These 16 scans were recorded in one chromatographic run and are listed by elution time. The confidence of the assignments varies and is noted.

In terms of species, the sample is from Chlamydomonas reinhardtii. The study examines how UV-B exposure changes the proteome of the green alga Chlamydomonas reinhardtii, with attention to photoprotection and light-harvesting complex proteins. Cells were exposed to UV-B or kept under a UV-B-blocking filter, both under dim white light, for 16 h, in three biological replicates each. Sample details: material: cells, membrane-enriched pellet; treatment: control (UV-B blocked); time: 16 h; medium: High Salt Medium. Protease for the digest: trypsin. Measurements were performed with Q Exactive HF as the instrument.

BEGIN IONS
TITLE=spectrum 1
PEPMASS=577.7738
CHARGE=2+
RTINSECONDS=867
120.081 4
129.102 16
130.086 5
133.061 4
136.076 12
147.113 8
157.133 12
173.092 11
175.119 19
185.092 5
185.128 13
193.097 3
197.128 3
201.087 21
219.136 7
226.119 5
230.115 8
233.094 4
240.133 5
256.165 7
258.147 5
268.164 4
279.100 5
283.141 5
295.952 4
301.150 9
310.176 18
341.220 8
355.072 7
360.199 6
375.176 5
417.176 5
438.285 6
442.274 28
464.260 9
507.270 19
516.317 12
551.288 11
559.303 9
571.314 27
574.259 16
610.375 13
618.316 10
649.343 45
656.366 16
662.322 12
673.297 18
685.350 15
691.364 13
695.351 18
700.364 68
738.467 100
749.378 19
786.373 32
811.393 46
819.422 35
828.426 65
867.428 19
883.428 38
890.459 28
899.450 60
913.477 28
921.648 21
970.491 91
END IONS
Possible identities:
1. AEAPTM(+15.99)LDYK (favoured, 75%)
2. other (outside chance, 25%)
Observed mass: 1153.533 Da
Annotated peaks: 147.113 -> y1; 310.176 -> y2; 786.373 -> y6; 883.428 -> y7; 201.087 -> b2; 129.102 -> y1-H2O; 130.086 -> y1-NH3; 819.422 -> y7-CH4SO; 890.459 -> y8-CH4SO; 173.092 -> a2; 136.076 -> imm(Y)
Further peaks fit a co-eluting peptide: AIAAQEEPLGR/2 at m/z 577.81, with 175.119 -> y1; 185.128 -> b2; 256.165 -> b3; 442.274 -> y4; 700.364 -> y6; 828.426 -> y7; 970.491 -> y9

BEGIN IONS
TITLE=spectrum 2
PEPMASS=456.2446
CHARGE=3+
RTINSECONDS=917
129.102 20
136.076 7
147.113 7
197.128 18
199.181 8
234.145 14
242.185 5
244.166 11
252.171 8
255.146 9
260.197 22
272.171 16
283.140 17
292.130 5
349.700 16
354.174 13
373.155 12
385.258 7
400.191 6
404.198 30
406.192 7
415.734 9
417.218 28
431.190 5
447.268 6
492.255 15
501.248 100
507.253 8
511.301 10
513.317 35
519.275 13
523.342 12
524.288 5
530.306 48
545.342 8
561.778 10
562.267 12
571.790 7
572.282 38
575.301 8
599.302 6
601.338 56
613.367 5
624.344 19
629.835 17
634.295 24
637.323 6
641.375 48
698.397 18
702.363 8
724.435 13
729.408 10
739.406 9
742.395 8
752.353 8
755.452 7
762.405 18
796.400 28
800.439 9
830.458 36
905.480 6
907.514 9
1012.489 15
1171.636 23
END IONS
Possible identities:
1. LLQSYKDLGDSK (probable, 90%)
Modifications: none; Calculated mass: 1365.7140 Da; Precursor error: -1.5 ppm; Observed mass: 1365.712 Da; Residues the ladder does not order: L1-Q3, S4-Y5, G9-D10
Annotated peaks: 147.113 -> y1; 234.145 -> y2; 406.192 -> y4; 519.275 -> y5; 634.295 -> y6; 762.405 -> y7; 1012.489 -> y9; 129.102 -> y1-H2O; 561.778 -> y10-H2O++; 562.267 -> y10-NH3++; 199.181 -> a2; 136.076 -> imm(Y)

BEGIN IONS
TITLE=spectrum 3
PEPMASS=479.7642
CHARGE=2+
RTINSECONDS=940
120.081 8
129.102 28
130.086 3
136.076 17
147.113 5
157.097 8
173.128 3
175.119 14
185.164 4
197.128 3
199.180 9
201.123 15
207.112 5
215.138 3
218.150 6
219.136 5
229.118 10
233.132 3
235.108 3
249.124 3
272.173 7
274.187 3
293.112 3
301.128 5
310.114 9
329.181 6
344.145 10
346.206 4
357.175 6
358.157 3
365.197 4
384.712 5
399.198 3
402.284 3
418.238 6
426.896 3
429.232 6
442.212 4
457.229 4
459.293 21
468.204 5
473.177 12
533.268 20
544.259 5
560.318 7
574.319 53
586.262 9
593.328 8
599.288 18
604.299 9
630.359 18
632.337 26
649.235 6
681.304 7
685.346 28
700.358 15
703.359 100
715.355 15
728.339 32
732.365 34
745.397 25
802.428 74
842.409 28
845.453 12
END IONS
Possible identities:
1. ILQEEQAK (probable, 85%)
2. other (outside chance, 15%)
Modifications: none; Calculated mass: 957.5131 Da; Precursor error: +0.8 ppm; Species: Chlamydomonas reinhardtii; Observed mass: 957.514 Da; Residues the ladder does not order: none
Annotated peaks: 147.113 -> y1; 218.150 -> y2; 346.206 -> y3; 604.299 -> y5; 732.365 -> y6; 845.453 -> y7; 129.102 -> y1-H2O; 130.086 -> y1-NH3; 201.123 -> y2-NH3; 329.181 -> y3-NH3; 199.180 -> a2

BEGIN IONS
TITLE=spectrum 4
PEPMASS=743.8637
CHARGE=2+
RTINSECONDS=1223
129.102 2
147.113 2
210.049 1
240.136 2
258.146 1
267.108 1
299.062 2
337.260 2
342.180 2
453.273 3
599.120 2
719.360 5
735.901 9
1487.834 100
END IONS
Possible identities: unassigned
Observed mass: 1485.713 Da

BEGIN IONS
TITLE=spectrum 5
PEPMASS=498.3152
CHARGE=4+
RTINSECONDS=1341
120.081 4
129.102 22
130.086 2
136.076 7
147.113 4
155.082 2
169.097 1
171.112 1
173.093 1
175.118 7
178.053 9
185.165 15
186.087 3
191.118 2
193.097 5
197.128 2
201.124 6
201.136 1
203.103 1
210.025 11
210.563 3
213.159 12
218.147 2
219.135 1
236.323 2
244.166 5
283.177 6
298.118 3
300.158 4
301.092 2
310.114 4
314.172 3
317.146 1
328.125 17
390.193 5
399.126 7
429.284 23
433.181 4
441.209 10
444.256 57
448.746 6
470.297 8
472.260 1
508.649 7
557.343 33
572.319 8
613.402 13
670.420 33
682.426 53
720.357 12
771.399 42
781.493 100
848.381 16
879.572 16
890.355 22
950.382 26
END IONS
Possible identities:
1. DLKIVAEVKPGKVAGLKPK (uncertain, 45%)
2. other (uncertain, 55%)
Observed mass: 1989.232 Da
Annotated peaks: 147.113 -> y1; 244.166 -> y2; 613.402 -> y6; 470.297 -> b4; 129.102 -> y1-H2O; 130.086 -> y1-NH3; 201.124 -> a2

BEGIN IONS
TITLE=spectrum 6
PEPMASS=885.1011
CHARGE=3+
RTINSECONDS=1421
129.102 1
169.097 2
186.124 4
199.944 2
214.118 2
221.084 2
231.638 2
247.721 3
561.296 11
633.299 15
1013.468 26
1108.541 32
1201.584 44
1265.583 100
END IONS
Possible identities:
1. NVSFKPLSNTNSVPSTNM(+15.99)ASPTTSR (uncertain, 60%)
2. other (uncertain, 40%)
Observed mass: 2652.281 Da
Annotated peaks: 561.296 -> y5; 1265.583 -> y12; 633.299 -> y12++; 214.118 -> b2; 1201.584 -> y12-CH4SO; 186.124 -> a2

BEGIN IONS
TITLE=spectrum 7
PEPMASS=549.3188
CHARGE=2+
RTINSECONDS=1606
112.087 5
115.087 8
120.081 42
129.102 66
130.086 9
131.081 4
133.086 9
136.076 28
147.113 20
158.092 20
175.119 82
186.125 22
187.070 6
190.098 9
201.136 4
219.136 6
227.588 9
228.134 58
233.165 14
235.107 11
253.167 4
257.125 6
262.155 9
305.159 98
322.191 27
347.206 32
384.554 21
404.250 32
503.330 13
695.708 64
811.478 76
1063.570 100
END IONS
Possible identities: no peptide assigned
Observed mass: 1096.623 Da

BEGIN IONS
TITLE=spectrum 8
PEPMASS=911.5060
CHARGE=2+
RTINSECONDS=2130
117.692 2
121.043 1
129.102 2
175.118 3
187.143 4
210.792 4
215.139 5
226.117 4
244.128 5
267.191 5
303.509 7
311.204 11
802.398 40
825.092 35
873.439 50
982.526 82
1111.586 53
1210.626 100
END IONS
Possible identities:
1. LTLQGVVEPVPEADKAR (probable, 90%)
Modifications: none; Calculated mass: 1820.9996 Da; Precursor error: -1.2 ppm; Species: Chlamydomonas reinhardtii; Observed mass: 1820.997 Da; Residues the ladder does not order: L1-T2, L3-V6, P9-A16
Annotated peaks: 175.118 -> y1; 982.526 -> y9; 1111.586 -> y10; 1210.626 -> y11; 215.139 -> b2; 187.143 -> a2; 244.128 -> internal-DK

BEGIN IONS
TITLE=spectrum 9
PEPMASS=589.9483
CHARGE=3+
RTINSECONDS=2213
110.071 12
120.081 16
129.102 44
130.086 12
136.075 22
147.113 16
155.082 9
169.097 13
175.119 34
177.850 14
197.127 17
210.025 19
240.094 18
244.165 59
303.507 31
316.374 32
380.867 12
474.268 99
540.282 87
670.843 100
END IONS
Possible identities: not identified
Observed mass: 1766.823 Da

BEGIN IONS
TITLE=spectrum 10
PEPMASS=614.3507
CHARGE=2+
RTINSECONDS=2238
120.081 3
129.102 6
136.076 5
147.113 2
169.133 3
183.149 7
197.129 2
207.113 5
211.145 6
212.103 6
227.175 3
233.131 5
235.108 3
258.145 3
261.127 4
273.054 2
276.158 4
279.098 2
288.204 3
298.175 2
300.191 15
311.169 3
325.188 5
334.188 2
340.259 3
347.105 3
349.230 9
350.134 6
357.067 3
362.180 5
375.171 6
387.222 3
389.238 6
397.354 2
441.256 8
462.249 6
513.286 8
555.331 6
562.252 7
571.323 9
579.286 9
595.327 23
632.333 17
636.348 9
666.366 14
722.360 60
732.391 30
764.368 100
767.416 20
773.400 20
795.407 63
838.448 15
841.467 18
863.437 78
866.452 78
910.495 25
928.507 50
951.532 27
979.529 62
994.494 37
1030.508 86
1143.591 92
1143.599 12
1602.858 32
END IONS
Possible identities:
1. VKSGELGGLSPLA (uncertain, 60%)
2. other (uncertain, 40%)
Observed mass: 1226.687 Da
Annotated peaks: 300.191 -> y3; 387.222 -> y4; 841.467 -> b9; 928.507 -> b10; 513.286 -> b11++; 211.145 -> b2-NH3; 298.175 -> b3-NH3; 910.495 -> b10-H2O
Further peaks fit a co-eluting peptide: M(+15.99)LNPNIIGAEHYNIAR/3 at m/z 614.65, with 261.127 -> b2; 375.171 -> b3; 636.348 -> y5; 773.400 -> y6; 1030.508 -> y9; 1143.591 -> y10

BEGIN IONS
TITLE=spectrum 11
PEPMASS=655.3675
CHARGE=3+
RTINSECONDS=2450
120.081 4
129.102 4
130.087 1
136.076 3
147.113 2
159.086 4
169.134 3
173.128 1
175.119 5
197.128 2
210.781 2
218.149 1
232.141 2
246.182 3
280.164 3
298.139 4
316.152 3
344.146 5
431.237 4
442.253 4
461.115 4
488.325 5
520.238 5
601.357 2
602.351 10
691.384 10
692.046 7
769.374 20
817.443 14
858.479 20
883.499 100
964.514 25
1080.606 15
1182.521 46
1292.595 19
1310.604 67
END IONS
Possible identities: unassigned
Observed mass: 1963.081 Da

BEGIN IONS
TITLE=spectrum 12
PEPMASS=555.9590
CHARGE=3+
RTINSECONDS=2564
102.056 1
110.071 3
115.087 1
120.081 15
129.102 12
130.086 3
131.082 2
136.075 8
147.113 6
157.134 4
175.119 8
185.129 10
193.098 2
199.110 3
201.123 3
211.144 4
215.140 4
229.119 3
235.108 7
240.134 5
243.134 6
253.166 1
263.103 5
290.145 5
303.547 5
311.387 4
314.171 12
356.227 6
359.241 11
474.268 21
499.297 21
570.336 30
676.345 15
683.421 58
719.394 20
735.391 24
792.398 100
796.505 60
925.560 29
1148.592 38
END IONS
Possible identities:
1. AAFEKEVVGGGFDALR (probable, 90%)
Modifications: none; Calculated mass: 1664.8522 Da; Precursor error: +1.8 ppm; Species: Chlamydomonas reinhardtii; Observed mass: 1664.855 Da; Residues the ladder does not order: A1-F3, E4-V8, G9-F12, A14-L15
Annotated peaks: 175.119 -> y1; 359.241 -> y3; 474.268 -> y4; 792.398 -> y8; 290.145 -> b3; 115.087 -> a2; 102.056 -> imm(E); 120.081 -> imm(F)

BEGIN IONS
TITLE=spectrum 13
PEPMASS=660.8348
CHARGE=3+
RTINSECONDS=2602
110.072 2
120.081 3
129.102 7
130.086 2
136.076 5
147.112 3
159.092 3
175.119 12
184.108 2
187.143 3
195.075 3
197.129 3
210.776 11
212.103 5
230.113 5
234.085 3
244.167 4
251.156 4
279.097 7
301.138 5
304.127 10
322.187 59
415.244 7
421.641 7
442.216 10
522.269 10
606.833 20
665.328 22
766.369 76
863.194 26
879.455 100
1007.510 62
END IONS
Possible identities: unknown
Observed mass: 1979.483 Da

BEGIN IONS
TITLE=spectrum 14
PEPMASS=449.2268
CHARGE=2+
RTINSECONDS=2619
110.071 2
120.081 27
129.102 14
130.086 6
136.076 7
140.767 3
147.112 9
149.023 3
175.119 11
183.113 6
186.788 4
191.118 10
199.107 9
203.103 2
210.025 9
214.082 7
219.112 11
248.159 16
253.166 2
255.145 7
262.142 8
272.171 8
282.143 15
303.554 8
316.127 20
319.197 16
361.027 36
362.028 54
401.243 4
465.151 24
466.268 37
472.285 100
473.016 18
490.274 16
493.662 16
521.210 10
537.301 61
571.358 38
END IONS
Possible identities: not identified
Observed mass: 896.439 Da

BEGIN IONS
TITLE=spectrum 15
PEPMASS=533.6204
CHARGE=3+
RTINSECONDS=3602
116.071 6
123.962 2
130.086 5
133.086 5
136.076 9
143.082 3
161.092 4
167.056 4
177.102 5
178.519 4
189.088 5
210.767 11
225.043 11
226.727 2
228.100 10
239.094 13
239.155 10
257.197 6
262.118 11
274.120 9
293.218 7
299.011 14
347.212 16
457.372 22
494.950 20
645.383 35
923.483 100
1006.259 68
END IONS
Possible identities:
1. STGFGLIYDDLKAAK (uncertain, 60%)
2. other (uncertain, 40%)
Observed mass: 1597.839 Da
Annotated peaks: 645.383 -> y6; 923.483 -> y8; 189.088 -> b2; 130.086 -> y1-NH3; 228.100 -> b3-H2O; 161.092 -> a2; 143.082 -> internal-AA; 262.118 -> internal-GFG; 136.076 -> imm(Y)

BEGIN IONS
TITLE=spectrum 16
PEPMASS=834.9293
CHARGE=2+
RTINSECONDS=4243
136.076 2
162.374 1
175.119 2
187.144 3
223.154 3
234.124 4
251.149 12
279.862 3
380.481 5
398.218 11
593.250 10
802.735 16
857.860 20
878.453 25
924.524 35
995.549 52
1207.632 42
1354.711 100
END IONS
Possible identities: no peptide assigned
Observed mass: 1667.844 Da